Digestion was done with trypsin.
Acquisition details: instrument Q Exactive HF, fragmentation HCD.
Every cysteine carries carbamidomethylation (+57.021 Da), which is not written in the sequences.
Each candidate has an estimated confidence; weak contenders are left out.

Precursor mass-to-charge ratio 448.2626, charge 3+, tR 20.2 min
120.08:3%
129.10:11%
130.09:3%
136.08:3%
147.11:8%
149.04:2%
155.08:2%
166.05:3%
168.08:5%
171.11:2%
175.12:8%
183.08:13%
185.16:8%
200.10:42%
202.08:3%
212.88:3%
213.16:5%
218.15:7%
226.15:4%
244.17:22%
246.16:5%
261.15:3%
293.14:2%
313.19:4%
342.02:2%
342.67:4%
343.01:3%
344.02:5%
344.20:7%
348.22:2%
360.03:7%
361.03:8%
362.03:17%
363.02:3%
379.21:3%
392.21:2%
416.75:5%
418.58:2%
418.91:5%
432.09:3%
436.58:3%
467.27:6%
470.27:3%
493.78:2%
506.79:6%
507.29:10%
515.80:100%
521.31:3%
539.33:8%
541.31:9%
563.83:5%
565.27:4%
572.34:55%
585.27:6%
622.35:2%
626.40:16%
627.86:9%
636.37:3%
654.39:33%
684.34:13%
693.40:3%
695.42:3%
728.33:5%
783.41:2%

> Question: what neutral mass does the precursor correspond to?
In daltons, 1341.766, from (m/z − 1.00728) × 3.

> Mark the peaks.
[(175.12, "y(1)+"), (539.33, "y(5)+"), (348.22, "y(6)++"), (416.75, "y(7)++"), (467.27, "y(8)++"), (515.80, "y(9)++"), (344.20, "y(9)+++"), (572.34, "y(10)++"), (636.37, "y(11)++"), (200.10, "b(2)+"), (313.19, "b(3)+"), (506.79, "y(9)-H2O++"), (507.29, "y(9)-NH3++"), (563.83, "y(10)-NH3++"), (627.86, "y(11)-NH3++"), (183.08, "b(2)-NH3+"), (155.08, "int. PG"), (171.11, "int. GL")]

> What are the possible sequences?
AQLPTHRPGLPR
Probability correct: 99%